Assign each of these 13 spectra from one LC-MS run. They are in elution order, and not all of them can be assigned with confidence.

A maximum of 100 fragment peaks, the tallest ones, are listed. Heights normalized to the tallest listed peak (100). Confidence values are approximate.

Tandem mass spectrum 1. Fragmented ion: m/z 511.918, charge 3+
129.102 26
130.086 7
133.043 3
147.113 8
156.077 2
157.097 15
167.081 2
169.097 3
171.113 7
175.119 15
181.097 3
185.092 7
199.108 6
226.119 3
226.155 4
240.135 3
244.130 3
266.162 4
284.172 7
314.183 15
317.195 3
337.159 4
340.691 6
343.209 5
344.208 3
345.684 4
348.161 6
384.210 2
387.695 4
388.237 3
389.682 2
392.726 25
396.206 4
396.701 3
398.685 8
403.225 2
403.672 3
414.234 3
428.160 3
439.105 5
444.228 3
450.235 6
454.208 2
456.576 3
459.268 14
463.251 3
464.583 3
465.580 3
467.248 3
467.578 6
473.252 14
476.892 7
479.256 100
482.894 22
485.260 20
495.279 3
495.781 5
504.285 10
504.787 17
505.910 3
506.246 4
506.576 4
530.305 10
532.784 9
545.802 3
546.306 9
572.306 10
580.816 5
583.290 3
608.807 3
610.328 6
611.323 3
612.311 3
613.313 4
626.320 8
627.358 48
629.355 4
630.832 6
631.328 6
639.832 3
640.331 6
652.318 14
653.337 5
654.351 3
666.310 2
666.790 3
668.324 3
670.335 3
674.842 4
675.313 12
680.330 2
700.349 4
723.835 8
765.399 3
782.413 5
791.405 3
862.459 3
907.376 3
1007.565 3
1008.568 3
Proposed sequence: TPTKSS(ph)PQPAAAAAR [85%]; TPTKS(ph)SPQPAAAAAR [10%]
Modifications: phosphorylation on S6
Cleavages seen: 6 of 14
Protein's organism: Mus musculus
Matched peaks under the best match:
- 479.26: prec-H3PO4^3
- 627.36: y7
- 175.12: y1
- 314.18: y7^2
- 459.27: y5
- 530.31: y6
- 171.11: a2
- 199.11: b2
- 631.33: b14-H3PO4^2
- 610.33: y7-NH3
- 506.58: prec-NH3^3 isotope
- 506.25: prec-NH3^3
- 240.14: internal PAA
- 668.32: y13^2
- 414.23: internal PTKS
- 505.91: prec-H2O^3
- 181.10: b2-H2O
- 317.20: y3
- 454.21: b8^2
- 680.33: b14^2

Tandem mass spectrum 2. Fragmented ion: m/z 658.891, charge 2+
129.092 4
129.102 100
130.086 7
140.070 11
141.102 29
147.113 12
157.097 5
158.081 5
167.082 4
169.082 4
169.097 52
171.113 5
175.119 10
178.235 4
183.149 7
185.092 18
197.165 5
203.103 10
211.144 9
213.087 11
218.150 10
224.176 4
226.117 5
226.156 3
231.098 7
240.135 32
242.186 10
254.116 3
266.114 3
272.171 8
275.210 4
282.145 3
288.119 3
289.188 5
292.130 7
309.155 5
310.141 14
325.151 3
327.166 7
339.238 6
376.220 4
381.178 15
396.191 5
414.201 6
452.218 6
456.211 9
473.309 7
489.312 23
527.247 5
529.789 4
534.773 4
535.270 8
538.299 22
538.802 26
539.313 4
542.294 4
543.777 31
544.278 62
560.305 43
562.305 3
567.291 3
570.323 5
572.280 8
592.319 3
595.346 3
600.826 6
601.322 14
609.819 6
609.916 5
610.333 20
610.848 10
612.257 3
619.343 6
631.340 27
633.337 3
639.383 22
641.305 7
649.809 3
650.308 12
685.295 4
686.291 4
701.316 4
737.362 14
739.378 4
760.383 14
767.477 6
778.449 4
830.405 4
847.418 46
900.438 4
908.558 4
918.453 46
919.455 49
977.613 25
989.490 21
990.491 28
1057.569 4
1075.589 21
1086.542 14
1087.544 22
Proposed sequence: KIPLKPS(ph)PTKK [98%]
Modifications: phosphorylation on S7
Cleavages seen: 6 of 10
Protein's organism: Mus musculus
Matched peaks:
- 129.10: y1-H2O
- 538.80: y9^2 isotope
- 977.61: y9-H3PO4
- 489.31: y9-H3PO4^2
- 639.38: y6-H3PO4
- 538.30: y9^2
- 1075.59: y9
- 737.36: y6
- 147.11: y1
- 242.19: b2
- 130.09: y1-NH3
- 473.31: y4
- 339.24: b3
- 767.48: y7-H3PO4
- 224.18: b2-H2O
- 1057.57: y9-H2O
- 529.79: y9-NH3^2
- 275.21: y2
Further peaks fit a co-eluting peptide: ETPAASEAPSSAAK, charge 2, m/z 658.82; its peaks: y2 218.15, b2 231.10, y3 289.19, y4 376.22, y6 560.31, y7 631.34, y8 760.38, y9 847.42, y10 918.45, y11 989.49, y12 1086.54

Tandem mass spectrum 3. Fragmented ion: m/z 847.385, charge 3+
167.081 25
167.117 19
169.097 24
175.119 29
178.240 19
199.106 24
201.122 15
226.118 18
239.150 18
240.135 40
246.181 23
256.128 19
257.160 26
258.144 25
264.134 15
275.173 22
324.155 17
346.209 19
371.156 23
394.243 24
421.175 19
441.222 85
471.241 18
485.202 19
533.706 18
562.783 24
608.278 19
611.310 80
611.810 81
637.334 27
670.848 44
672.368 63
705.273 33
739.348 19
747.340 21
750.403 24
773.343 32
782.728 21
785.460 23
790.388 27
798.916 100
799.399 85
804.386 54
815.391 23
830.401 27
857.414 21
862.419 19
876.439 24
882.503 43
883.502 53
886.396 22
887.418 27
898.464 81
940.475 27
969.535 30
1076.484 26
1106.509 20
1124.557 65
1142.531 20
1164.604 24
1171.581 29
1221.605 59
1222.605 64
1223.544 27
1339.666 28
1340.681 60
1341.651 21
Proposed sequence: KTSNSVEKT(ph)PS(ph)PPEPEPAGTAQK [25%]; KTSNS(ph)VEKT(ph)PSPPEPEPAGTAQK [10%]; KTSNS(ph)VEKTPS(ph)PPEPEPAGTAQK [10%]; KTS(ph)NSVEKT(ph)PSPPEPEPAGTAQK [5%]
Matched peaks under the best match:
- 441.22: y9-NH3^2
- 898.46: y9
- 611.81: y12^2 isotope
- 611.31: y12^2
- 1124.56: y11
- 1222.61: y12 isotope
- 672.37: y7
- 1221.61: y12
- 257.16: y2-H2O
- 258.14: y2-NH3
- 562.78: y11^2
- 275.17: y2
- 346.21: y3
- 226.12: internal PAG
- 324.16: internal PPE

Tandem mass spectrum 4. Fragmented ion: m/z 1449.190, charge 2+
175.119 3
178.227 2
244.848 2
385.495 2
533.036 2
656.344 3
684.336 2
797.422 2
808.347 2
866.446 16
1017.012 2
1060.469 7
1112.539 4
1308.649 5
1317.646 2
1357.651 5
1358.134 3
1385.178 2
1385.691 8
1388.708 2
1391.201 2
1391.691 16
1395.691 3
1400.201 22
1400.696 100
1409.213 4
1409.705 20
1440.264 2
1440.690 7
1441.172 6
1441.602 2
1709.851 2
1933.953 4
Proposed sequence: SPSQQRLS(ph)PQGQQPVSPQSGSPQQQR [90%]
Modifications: phosphorylation on S8
Cleavages seen: 7 of 25
Protein's organism: Mus musculus
Matched peaks:
- 1400.20: prec-H3PO4^2
- 866.45: b8-H3PO4
- 1112.54: y10
- 1933.95: y18
- 656.34: y5
- 175.12: y1
- 1395.69: y13
- 797.42: b7
- 684.34: b6

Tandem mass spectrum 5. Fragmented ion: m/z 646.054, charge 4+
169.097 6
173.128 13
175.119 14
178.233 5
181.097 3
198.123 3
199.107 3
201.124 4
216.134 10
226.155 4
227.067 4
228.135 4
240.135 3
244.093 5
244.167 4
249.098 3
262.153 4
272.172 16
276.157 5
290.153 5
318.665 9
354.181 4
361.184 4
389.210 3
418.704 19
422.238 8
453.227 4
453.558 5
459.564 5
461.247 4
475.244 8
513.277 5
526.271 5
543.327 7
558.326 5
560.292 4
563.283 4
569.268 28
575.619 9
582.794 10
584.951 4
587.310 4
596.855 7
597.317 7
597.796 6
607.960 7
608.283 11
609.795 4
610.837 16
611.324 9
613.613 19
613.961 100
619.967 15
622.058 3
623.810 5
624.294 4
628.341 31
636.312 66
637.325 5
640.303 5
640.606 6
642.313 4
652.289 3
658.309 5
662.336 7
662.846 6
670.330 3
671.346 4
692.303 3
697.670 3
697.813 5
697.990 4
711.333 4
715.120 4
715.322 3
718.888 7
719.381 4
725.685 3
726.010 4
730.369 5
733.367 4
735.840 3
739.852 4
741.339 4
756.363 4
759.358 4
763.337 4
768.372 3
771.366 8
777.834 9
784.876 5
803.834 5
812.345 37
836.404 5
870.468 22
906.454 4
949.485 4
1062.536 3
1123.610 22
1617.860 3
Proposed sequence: ARVDHGAEIITQS(ph)PSRSSVAS(ph)PR [55%]; ARVDHGAEIIT(ph)QSPSRSSVAS(ph)PR [10%]; ARVDHGAEIITQS(ph)PSRSS(ph)VASPR [5%]; ARVDHGAEIITQS(ph)PSRS(ph)SVASPR [5%]
Matched peaks under the best match:
- 636.31: b6
- 418.70: b8^2
- 272.17: y2
- 175.12: y1
- 318.67: b6^2
- 475.24: b9^2
- 637.33: b12-H2O^2
- 290.15: b5^2
- 658.31: b18^3
- 836.40: b8
- 513.28: y10-H3PO4^2
- 711.33: y13-H3PO4^2
- 354.18: b7^2
- 949.49: b9

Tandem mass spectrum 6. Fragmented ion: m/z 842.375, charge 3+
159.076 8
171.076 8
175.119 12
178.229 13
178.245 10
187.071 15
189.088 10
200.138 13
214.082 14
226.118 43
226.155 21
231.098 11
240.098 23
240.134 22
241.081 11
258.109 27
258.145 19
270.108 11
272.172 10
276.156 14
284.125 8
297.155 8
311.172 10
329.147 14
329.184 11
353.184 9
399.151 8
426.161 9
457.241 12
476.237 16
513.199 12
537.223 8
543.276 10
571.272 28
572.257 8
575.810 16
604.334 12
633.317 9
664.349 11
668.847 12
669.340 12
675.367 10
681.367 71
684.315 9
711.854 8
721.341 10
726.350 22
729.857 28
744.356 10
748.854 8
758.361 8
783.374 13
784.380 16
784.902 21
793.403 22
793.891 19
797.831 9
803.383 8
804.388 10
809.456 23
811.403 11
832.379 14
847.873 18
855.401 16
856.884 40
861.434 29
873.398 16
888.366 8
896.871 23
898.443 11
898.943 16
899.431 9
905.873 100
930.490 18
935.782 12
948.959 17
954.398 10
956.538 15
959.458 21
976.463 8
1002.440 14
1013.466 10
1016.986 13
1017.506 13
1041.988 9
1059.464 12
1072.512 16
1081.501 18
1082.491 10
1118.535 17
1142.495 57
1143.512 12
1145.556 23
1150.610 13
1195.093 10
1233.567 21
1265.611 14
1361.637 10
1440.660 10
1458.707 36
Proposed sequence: STS(ph)SGETSSGLDADGHFKPSPQPR [50%]; STSS(ph)GETSSGLDADGHFKPSPQPR [25%]; S(ph)TSSGETSSGLDADGHFKPSPQPR [10%]; ST(ph)SSGETSSGLDADGHFKPSPQPR [10%]
Protein's organism: Mus musculus
Matched peaks under the best match:
- 681.37: y6
- 258.11: b3-H3PO4
- 809.46: y7
- 726.35: y13^2
- 948.96: y18^2
- 898.94: y17^2 isotope
- 575.81: y10^2
- 956.54: y8
- 1150.61: y10
- 175.12: y1
- 668.85: y12^2
- 811.40: y15^2
- 898.44: y17^2
- 664.35: y6-NH3
- 272.17: y2
- 1013.47: y19^2
- 189.09: b2
- 1041.99: y20^2
- 633.32: y11^2
- 171.08: b2-H2O

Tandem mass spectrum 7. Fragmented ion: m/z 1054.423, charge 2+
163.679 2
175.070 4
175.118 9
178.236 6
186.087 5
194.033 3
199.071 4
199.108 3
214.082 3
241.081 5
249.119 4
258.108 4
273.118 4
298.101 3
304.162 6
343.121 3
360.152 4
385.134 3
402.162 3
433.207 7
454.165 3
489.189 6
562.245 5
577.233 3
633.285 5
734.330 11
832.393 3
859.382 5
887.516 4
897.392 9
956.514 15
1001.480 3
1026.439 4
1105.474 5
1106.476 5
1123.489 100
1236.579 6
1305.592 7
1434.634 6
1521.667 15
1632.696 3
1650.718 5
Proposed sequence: SSGQESES(ph)IPEYTAEEER [95%]; SSGQES(ph)ESIPEYTAEEER [5%]
Modifications: phosphorylation on S8
Cleavages seen: 13 of 17
Protein's organism: Mus musculus
Matched peaks under the best match:
- 1123.49: y9
- 1521.67: y13-H3PO4
- 734.33: y6
- 175.12: y1
- 897.39: y7
- 1305.59: y11-H3PO4
- 433.21: y3
- 1434.63: y12-H3PO4
- 1236.58: y10
- 304.16: y2
- 489.19: b5
- 186.09: internal GQ
- 1106.48: y9-NH3
- 1105.47: y9-H2O
- 1650.72: y14-H3PO4
- 562.25: y4
- 633.29: y5
- 258.11: internal QE
- 1026.44: y8
- 360.15: b4
- 175.07: b2
- 273.12: internal SGQ
- 402.16: internal SGQE
- 343.12: b4-NH3
- 214.08: b3-H2O

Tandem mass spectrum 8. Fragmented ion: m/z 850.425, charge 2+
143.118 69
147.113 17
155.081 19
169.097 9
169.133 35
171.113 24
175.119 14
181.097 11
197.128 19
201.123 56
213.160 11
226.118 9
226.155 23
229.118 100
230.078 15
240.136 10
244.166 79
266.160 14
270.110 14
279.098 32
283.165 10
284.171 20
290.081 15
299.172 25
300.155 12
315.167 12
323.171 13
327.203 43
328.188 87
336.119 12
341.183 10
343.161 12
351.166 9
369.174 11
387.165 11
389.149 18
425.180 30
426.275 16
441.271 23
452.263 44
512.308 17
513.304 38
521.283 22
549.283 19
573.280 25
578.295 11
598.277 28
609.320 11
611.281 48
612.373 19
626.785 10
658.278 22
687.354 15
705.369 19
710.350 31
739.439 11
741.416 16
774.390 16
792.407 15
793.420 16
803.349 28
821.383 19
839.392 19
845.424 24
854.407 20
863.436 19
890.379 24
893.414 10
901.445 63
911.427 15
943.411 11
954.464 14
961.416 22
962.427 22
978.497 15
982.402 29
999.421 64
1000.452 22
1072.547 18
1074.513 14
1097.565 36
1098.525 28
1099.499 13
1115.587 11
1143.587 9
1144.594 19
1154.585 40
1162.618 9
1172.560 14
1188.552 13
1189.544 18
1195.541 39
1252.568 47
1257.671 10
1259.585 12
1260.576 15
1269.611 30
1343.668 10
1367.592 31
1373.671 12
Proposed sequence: DLVLANLASPSS(ph)PAHK [95%]
Modifications: phosphorylation on S12
Cleavages seen: 11 of 15
Protein's organism: Mus musculus
Matched peaks:
- 229.12: b2
- 328.19: b3
- 201.12: a2
- 452.26: y4
- 803.35: y7
- 299.17: internal LAN
- 890.38: y8
- 441.27: b4
- 521.28: y5-H3PO4
- 962.43: y9 isotope
- 961.42: y9
- 284.17: y2
- 705.37: y7-H3PO4
- 863.44: y9-H3PO4
- 512.31: b5
- 147.11: y1
- 792.41: y8-H3PO4
- 266.16: y2-H2O
- 1074.51: y10
- 1188.55: y11
- 343.16: internal ASPS
- 1259.59: y12
- 609.32: b6-NH3
- 943.41: y9-H2O
- 739.44: b7

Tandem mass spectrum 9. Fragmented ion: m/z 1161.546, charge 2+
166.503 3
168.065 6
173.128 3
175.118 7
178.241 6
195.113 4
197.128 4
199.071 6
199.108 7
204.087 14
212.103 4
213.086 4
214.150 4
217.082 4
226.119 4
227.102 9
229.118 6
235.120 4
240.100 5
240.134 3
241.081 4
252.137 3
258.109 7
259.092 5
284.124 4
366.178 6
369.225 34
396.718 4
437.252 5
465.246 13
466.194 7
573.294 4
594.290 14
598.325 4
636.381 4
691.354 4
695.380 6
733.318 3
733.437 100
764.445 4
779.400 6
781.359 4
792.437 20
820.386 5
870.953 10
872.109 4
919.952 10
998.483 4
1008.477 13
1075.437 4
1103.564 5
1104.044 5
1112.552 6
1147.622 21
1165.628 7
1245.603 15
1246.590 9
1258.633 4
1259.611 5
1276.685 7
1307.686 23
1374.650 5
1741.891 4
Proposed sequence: QEPEPGPNVEPSFT(ph)PPAVPPR [70%]; QEPEPGPNVEPS(ph)FTPPAVPPR [20%]
Protein's organism: Mus musculus
Matched peaks under the best match:
- 733.44: y7
- 369.23: y3
- 1147.62: y11-H3PO4
- 1245.60: y11
- 594.29: internal PGPNVE
- 465.25: internal PGPNV
- 870.95: y17-H3PO4^2
- 919.95: y17^2
- 227.10: internal EP
- 466.19: b4-H2O
- 258.11: b2
- 199.11: internal EP-CO
- 175.12: y1
- 366.18: internal PGPN
- 229.12: internal VE
- 1112.55: prec-H3PO4^2
- 240.10: b2-H2O
- 1374.65: y12
- 241.08: b2-NH3
- 636.38: y6
- 212.10: internal PN
- 195.11: internal PP
- 197.13: internal VP
- 284.12: internal EPG
- 252.14: internal PGP

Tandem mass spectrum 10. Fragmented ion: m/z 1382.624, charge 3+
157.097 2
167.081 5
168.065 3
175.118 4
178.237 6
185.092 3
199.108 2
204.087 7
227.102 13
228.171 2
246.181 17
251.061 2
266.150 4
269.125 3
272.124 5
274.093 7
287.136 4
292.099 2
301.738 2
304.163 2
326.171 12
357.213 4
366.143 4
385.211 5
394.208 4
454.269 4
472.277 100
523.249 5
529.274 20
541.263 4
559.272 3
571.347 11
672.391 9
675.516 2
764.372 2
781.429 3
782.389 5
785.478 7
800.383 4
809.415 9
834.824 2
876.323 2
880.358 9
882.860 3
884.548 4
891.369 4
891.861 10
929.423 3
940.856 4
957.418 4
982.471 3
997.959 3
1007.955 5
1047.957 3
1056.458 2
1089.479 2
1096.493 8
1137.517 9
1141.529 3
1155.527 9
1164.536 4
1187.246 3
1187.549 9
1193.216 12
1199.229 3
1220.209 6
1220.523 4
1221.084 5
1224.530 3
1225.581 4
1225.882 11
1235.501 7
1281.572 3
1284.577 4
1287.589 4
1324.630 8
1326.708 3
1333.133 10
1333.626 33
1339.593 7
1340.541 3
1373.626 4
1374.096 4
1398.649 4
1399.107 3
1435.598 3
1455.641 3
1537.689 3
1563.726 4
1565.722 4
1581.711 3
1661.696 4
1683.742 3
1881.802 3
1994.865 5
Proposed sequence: ASQPSPPAQEAGYSTLAQSYTPDHPSELPEEPSS(ph)PQER [60%]; ASQPSPPAQEAGYSTLAQSYTPDHPS(ph)ELPEEPSSPQER [15%]; ASQPSPPAQEAGYSTLAQSYTPDHPSELPEEPS(ph)SPQER [15%]
Protein's organism: Mus musculus
Matched peaks under the best match:
- 529.27: y4
- 880.36: y7
- 1137.52: y10-H3PO4
- 1235.50: y10
- 782.39: y7-H3PO4
- 1563.73: y14-H3PO4
- 287.14: b3
- 1284.58: b13
- 891.37: y15-NH3^2
- 175.12: y1
- 1661.70: y14
- 1881.80: y34^2
- 269.13: b3-H2O
- 1455.64: b15-NH3
- 1047.96: y18-NH3^2
- 1056.46: y18^2
- 304.16: y2

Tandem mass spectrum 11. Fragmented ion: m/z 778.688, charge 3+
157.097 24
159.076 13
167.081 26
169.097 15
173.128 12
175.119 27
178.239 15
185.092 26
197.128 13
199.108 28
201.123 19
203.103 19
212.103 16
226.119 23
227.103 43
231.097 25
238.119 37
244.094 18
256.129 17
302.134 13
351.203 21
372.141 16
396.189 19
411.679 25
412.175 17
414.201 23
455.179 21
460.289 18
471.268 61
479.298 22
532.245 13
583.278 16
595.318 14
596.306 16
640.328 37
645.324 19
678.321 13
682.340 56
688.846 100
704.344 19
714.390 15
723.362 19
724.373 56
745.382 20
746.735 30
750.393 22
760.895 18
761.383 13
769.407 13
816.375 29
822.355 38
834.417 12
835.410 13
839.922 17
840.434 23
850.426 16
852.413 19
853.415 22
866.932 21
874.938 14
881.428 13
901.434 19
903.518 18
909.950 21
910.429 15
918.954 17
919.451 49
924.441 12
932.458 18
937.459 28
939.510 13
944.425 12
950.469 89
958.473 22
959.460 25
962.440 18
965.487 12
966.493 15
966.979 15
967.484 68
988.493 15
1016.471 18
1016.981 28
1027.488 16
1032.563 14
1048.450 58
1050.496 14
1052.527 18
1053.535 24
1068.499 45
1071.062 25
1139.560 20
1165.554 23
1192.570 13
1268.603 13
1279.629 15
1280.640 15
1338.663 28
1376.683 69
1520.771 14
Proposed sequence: SPVDSPVPASMFAPEPSS(ph)PGAAR [85%]; SPVDSPVPASMFAPEPS(ph)SPGAAR [15%]
Modifications: phosphorylation on S18
Cleavages seen: 10 of 22
Protein's organism: Mus musculus
Matched peaks under the best match:
- 950.47: y10-H3PO4
- 471.27: y5
- 1048.45: y10
- 724.37: y8-H3PO4
- 682.34: b7
- 919.45: b10-H2O
- 1068.50: b11
- 822.36: y8
- 238.12: internal PAS-H2O
- 937.46: b10
- 175.12: y1
- 167.08: b2-H2O
- 185.09: b2
- 411.68: y8^2
- 157.10: a2
- 226.12: internal PGA
- 853.42: y9-H3PO4
- 256.13: internal PAS
- 583.28: b6
- 850.43: b9
- 1050.50: b11-H2O
- 302.13: internal VDS
- 1268.60: b13-H2O
- 761.38: b8-H2O

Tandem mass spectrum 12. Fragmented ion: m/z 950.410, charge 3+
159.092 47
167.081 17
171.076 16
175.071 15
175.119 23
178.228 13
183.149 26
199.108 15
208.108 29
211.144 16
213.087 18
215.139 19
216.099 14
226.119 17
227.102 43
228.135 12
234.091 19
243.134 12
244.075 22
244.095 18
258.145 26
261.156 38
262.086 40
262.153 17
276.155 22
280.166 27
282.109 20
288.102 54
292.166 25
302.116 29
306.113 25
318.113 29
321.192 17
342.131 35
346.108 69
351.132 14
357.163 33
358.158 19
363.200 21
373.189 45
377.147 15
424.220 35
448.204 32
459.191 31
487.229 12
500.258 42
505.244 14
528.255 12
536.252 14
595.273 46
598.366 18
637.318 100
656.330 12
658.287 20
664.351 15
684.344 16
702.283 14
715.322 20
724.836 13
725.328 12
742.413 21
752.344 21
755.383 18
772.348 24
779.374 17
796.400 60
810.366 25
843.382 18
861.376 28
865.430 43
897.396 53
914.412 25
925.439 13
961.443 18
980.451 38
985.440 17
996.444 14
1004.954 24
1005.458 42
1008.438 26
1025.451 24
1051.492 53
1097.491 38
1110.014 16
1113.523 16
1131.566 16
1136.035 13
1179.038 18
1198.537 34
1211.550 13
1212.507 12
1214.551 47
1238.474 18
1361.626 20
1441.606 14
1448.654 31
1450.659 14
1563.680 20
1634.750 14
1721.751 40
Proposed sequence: SSMASS(ph)PISSISADSFYADIDHHTSR [85%]; SSMAS(ph)SPISSISADSFYADIDHHTSR [10%]
Modifications: phosphorylation on S6
Cleavages seen: 20 of 25
Protein's organism: Mus musculus
Matched peaks under the best match:
- 637.32: y5
- 288.10: b3-H2O
- 1051.49: y9
- 1214.55: y10
- 865.43: y7
- 500.26: y4
- 1005.46: y18^2 isotope
- 1721.75: y15
- 980.45: y8
- 1448.65: y12
- 861.38: y15^2
- 306.11: b3
- 1004.95: y18^2
- 175.12: y1
- 752.34: y6
- 363.20: y3
- 1361.63: y11
- 1563.68: y13
- 961.44: y17^2
- 262.15: y2
- 1110.01: y20^2
- 377.15: b4
- 175.07: b2
- 996.44: y18-NH3^2
- 724.84: y12^2

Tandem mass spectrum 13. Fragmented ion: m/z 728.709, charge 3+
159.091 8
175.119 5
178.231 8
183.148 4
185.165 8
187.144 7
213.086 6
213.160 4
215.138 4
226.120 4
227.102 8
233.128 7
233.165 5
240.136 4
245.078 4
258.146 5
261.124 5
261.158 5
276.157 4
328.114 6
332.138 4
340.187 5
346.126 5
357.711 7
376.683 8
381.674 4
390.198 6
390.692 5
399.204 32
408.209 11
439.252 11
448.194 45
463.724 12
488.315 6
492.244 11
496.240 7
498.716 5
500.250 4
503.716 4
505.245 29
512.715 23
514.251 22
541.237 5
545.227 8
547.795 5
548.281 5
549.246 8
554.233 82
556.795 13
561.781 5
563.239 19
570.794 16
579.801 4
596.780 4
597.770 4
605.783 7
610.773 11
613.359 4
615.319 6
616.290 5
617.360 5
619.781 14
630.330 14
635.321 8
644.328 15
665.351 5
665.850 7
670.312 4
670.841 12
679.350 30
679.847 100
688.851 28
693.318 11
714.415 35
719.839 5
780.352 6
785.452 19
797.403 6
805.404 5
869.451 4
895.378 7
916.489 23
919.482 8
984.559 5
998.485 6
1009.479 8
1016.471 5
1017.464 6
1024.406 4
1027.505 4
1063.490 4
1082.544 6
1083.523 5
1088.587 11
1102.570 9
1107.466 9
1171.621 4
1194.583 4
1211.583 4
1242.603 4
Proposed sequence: RKSLVGT(ph)PYWMAPELISR [70%]; RKSLVGTPY(ph)WMAPELISR [15%]; RKS(ph)LVGTPYWMAPELISR [10%]
Protein's organism: Mus musculus
Matched peaks under the best match:
- 714.42: y6
- 916.49: y8
- 785.45: y7
- 1102.57: y9
- 159.09: imm(W)
- 919.48: b8
- 357.71: y6^2
- 1082.54: b9
- 488.32: y4
- 984.56: b9-H3PO4
- 175.12: y1
- 805.40: b7-NH3
- 617.36: y5

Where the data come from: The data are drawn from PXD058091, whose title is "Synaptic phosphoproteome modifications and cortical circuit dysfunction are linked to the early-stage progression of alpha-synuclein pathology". In terms of species, the sample is from Mus musculus. Experimental condition: strain: C57; material: sensorimotor cortex homogenate; treatment: monomeric alpha-synuclein (control); time: 3 months post-injection; extract: phosphopeptide enrichment (PolyMAC). Peptides were produced with trypsin as the protease. Instrument used: Orbitrap Fusion Lumos. Fragmentation used: HCD.